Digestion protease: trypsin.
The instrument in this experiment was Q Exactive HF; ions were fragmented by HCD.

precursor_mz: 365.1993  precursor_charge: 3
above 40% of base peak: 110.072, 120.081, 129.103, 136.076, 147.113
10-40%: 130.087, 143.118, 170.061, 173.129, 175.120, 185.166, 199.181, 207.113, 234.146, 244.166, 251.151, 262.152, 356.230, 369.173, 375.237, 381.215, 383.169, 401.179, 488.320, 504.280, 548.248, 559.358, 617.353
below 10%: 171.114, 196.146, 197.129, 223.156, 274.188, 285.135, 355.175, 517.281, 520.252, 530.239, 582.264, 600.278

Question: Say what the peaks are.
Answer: 147.113 (y1) | 244.166 (y2) | 285.135 (b2) | 600.278 (b5) | 369.173 (b6(2+)) | 129.103 (y1-H2O) | 130.087 (y1-NH3) | 582.264 (b5-H2O) | 110.072 (imm H) | 120.081 (imm F)

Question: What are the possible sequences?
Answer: HFN[+0.9840]SLHIPK (90%)

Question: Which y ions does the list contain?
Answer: y1 and y2.

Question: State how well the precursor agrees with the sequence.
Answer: Theory gives m/z 365.1978; the error is then +4.1 ppm.

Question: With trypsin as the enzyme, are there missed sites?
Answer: There are none.

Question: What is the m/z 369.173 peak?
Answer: The identity of the m/z 369.173 peak is b6(2+): the first 6 residues (HFNSLH), charge 2+.